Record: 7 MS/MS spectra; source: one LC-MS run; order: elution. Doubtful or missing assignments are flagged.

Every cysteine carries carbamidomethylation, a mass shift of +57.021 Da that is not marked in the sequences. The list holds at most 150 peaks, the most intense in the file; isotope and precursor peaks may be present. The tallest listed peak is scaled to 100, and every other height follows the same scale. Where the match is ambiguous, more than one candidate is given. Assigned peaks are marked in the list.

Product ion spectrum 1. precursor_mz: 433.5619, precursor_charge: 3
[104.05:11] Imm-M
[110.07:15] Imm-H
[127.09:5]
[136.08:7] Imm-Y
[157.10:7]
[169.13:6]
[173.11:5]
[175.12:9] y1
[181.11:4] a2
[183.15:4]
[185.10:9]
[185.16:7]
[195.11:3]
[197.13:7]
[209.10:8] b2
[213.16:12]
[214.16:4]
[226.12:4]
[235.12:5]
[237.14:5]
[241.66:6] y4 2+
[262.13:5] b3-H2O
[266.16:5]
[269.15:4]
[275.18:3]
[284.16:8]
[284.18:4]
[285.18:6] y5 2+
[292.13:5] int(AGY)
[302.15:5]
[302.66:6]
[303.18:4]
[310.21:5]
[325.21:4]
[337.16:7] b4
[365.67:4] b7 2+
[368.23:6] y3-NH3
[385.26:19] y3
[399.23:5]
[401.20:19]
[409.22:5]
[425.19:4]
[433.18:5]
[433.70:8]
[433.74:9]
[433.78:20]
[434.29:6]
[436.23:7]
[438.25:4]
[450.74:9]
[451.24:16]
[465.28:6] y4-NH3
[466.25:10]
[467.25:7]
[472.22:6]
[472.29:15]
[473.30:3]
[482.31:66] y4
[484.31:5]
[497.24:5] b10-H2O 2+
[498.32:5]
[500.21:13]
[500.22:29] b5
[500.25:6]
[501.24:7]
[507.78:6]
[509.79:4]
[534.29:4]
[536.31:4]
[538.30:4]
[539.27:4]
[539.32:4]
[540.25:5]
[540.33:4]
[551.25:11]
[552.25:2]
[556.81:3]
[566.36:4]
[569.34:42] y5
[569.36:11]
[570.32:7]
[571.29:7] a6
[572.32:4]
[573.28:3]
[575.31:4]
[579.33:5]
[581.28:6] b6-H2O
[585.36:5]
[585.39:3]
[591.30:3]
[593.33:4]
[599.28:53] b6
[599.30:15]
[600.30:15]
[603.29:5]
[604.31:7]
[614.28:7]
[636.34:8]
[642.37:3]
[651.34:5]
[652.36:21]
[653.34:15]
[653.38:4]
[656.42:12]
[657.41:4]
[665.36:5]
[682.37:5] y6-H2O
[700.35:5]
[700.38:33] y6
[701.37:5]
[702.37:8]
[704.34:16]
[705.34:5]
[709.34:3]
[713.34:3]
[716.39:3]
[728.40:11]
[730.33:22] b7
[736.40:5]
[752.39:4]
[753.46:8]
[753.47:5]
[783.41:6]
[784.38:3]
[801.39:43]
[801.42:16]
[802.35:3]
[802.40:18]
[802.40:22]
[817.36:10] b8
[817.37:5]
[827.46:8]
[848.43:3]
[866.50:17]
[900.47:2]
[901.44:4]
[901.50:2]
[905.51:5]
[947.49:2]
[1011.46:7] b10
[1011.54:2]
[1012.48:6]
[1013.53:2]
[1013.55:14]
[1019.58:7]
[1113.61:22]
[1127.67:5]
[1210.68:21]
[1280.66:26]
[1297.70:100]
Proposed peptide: HAAGYVMSPPIR, probability 60%; else HAAGYVMSPPLR, probability 30%
These differ only by I and L, which have the same mass.
Looks chimeric with: SPVLVPTHGSFR/3 at m/z 432.91, with b3 284.16; y3 409.22; y6 704.34; y8 900.47; y9 1013.55

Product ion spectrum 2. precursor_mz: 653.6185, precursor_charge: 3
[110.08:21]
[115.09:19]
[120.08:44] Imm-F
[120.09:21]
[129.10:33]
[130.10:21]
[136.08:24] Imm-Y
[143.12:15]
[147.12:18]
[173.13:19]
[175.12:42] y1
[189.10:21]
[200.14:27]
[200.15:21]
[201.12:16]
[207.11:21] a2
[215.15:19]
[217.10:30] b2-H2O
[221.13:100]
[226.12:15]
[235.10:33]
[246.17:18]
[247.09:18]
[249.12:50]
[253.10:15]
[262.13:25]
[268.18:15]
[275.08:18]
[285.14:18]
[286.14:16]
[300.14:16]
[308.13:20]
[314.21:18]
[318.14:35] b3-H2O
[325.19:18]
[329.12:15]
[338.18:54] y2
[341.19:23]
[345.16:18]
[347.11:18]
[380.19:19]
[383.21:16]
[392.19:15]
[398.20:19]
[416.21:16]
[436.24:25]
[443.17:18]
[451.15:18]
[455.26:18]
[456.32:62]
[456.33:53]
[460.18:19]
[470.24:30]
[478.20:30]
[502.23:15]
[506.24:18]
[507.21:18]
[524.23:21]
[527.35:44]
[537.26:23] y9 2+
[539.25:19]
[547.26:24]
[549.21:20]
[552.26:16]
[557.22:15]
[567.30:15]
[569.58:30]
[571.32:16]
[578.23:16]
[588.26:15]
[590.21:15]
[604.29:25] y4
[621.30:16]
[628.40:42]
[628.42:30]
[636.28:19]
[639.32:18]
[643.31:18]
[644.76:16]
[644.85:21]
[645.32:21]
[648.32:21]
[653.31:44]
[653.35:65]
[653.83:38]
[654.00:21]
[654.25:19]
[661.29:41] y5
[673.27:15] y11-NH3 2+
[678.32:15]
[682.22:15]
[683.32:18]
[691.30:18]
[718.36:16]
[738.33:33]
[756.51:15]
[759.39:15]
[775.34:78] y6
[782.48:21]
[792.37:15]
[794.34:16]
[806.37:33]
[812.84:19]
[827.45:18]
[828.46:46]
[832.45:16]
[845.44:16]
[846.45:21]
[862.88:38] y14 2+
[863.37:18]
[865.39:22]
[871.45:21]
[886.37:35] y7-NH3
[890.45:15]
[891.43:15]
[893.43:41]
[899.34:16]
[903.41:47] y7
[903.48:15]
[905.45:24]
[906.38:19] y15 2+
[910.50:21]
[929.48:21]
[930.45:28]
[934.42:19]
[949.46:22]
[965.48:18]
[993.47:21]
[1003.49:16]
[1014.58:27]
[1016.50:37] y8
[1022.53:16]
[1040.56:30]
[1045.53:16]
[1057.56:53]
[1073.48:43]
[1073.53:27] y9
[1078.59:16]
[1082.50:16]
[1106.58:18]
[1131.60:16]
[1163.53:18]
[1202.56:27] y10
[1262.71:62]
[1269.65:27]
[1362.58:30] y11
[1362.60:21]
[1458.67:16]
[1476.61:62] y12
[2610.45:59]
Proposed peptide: FSTFNCEGLQNGHEYR, probability 99%

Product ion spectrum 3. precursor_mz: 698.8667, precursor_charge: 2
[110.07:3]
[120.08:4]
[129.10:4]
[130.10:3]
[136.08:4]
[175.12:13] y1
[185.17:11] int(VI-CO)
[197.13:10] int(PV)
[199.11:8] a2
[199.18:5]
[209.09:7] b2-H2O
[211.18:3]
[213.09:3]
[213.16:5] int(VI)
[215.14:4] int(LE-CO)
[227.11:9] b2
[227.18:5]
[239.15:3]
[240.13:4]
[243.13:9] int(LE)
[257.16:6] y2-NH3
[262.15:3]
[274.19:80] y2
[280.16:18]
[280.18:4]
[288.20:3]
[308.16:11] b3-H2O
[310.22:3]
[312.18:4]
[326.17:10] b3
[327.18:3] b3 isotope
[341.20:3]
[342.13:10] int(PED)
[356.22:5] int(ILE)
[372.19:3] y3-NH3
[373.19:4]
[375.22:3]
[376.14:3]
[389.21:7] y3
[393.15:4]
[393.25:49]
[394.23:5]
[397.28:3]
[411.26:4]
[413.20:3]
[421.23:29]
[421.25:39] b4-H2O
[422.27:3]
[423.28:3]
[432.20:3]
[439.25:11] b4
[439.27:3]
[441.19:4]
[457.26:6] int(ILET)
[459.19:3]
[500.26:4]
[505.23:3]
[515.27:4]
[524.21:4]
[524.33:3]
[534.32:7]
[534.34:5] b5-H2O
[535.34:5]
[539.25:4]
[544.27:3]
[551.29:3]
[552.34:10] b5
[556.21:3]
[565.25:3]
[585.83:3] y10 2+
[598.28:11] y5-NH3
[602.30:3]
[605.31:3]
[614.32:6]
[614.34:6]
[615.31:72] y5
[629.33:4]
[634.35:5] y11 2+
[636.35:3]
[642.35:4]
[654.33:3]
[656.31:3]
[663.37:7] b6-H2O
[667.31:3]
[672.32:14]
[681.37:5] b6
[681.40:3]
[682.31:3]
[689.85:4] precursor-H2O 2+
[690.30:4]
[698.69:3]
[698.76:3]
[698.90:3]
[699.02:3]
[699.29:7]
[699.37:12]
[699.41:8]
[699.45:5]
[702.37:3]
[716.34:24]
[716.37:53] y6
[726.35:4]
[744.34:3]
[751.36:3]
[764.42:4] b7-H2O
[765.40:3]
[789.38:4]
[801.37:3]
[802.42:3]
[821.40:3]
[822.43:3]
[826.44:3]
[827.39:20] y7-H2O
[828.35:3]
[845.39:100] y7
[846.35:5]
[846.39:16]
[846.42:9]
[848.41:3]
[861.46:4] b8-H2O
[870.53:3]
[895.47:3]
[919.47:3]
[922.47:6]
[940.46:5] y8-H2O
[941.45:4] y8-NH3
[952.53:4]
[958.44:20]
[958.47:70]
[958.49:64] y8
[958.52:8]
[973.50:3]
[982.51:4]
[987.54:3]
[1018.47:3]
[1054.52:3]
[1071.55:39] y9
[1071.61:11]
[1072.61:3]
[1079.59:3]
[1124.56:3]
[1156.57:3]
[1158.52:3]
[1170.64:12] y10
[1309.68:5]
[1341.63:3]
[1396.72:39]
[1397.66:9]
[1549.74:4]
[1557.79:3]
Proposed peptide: EPVILETPEDVR, probability 99%

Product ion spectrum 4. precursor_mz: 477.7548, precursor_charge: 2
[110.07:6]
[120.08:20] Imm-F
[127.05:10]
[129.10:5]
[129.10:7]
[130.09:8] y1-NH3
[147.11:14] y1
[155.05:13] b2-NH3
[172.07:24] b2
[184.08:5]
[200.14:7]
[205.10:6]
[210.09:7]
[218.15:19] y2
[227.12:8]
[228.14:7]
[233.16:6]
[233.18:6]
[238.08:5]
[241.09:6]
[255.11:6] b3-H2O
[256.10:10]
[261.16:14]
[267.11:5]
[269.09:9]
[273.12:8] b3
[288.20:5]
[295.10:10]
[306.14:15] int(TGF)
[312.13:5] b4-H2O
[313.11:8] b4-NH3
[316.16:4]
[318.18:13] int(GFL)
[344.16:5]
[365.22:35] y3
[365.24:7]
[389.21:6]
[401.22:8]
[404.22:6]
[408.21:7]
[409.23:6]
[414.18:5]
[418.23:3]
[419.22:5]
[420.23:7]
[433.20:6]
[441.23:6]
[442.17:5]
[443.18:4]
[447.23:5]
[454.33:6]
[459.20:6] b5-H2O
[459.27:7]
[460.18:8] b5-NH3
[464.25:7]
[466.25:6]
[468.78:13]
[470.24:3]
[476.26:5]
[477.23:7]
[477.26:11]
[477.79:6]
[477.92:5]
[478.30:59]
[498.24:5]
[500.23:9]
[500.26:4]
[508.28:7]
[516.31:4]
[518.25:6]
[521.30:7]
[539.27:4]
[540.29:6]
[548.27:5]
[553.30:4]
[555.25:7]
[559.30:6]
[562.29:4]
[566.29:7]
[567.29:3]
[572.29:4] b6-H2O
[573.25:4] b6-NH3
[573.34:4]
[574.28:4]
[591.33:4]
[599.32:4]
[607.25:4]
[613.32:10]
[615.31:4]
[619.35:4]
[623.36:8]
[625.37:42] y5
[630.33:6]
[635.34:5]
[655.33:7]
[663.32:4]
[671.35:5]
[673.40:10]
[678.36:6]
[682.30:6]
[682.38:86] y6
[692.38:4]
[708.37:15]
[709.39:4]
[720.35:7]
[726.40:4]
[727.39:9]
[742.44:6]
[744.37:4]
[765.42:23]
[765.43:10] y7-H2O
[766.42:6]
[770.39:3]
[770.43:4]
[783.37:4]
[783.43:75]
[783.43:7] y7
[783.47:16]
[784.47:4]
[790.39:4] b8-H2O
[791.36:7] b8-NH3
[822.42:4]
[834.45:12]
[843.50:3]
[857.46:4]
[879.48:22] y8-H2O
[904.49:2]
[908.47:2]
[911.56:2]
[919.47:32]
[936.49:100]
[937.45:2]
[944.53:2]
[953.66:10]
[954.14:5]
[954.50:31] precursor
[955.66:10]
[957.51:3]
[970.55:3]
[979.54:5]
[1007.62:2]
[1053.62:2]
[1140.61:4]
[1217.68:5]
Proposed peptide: GNTGFLFAK, probability 99%

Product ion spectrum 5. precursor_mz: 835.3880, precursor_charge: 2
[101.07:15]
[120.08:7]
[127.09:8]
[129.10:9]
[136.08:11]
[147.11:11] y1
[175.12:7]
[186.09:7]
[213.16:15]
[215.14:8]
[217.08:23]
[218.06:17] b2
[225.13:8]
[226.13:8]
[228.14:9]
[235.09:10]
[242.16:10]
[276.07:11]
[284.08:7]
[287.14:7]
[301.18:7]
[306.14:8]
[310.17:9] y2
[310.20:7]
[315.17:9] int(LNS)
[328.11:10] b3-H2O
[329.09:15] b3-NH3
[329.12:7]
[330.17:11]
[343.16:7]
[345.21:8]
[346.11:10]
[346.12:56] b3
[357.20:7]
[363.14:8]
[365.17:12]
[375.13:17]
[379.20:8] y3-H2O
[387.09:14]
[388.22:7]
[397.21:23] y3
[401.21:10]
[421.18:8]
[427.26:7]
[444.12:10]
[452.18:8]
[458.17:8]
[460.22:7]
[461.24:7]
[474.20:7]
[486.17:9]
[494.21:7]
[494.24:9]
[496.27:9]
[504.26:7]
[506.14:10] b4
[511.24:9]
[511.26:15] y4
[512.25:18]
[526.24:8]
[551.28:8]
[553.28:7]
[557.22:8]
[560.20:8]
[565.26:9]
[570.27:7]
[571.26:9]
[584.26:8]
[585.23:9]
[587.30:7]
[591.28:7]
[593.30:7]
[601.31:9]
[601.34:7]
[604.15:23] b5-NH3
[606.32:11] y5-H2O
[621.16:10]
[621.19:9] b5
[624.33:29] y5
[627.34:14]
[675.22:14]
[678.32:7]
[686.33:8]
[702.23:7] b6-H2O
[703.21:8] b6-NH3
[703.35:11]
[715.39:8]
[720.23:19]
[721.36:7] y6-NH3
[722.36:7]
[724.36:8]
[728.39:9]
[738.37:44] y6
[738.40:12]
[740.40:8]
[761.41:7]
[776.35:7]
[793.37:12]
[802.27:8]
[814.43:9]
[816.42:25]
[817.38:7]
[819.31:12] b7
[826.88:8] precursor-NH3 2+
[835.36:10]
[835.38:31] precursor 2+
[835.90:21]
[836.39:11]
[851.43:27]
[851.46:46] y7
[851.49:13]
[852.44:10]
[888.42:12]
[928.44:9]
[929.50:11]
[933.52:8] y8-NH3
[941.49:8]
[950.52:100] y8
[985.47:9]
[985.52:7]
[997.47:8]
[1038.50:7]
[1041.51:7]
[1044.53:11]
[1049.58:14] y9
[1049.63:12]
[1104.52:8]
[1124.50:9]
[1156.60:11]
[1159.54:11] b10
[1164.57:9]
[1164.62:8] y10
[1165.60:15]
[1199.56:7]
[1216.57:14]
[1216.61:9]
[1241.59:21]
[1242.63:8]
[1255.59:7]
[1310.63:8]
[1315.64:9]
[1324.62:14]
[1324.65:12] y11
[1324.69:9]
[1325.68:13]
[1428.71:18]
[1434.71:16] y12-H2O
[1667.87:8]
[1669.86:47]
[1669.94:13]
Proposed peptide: CGQCDVVLNLNSYK, probability 99%

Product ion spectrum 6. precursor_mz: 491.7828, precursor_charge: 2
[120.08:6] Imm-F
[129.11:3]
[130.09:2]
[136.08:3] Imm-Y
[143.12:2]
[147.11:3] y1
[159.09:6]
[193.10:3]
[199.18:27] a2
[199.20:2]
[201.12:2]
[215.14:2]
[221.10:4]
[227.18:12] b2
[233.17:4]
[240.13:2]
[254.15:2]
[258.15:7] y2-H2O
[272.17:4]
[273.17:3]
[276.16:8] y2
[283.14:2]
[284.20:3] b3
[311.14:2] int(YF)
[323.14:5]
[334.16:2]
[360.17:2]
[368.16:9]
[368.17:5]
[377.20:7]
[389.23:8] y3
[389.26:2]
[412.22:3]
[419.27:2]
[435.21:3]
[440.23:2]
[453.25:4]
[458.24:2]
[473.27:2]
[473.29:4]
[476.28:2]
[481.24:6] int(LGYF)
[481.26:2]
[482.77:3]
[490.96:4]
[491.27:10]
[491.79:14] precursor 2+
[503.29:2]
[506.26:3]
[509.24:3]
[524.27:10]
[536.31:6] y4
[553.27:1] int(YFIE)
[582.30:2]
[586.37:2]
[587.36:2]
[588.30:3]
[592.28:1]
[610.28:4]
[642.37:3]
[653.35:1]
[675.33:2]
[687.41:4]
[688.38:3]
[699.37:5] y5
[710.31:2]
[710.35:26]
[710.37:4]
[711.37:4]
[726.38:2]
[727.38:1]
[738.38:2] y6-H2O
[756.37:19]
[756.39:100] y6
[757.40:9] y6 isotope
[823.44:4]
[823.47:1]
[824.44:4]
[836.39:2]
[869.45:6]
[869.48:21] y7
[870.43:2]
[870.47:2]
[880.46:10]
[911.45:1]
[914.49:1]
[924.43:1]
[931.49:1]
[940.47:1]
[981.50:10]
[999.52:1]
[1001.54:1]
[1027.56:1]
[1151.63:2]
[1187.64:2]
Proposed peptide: LLGYFIEK, probability 99%

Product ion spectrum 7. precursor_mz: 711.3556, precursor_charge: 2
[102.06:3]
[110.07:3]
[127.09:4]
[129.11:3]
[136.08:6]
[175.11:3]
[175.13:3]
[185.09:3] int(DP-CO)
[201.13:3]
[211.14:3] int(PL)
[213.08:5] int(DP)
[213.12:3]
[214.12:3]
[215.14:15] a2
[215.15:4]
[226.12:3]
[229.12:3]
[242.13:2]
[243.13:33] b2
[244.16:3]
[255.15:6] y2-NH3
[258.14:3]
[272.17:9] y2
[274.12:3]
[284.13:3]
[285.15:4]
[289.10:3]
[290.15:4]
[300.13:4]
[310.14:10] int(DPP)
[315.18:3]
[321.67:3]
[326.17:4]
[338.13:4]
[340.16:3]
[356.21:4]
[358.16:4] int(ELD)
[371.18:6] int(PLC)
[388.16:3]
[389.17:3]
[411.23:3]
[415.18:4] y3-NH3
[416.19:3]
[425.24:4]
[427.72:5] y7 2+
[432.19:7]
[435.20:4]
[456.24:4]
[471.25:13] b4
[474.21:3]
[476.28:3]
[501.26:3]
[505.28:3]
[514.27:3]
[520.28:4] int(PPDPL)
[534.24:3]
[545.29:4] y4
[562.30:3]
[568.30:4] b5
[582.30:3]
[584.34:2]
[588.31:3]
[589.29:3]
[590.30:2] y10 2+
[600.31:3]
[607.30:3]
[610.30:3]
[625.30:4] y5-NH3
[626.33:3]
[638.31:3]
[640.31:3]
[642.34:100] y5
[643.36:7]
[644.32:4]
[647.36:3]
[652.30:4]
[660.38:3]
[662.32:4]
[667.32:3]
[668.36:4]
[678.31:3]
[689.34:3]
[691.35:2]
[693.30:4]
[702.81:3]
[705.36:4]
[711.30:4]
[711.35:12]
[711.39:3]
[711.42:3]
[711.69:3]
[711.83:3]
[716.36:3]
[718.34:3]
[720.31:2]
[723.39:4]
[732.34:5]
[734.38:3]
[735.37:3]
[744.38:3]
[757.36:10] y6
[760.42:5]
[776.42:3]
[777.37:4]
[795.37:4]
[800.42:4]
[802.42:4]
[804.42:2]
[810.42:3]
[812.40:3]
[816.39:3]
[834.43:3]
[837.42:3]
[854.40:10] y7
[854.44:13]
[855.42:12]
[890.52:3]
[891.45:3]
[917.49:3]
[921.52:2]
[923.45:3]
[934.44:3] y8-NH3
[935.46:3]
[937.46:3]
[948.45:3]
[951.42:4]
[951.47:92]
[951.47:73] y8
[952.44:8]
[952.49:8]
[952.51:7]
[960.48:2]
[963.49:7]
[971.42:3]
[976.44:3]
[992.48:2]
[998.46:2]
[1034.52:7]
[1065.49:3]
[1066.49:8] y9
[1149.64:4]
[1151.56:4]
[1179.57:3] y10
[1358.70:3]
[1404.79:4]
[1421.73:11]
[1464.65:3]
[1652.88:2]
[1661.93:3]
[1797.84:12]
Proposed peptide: LELDPPDPLCPR, probability 99%

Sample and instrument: Organism of origin: Taenia hydatigena. The peptides result from digestion with trypsin. Measurements were performed with TripleTOF 5600 as the instrument.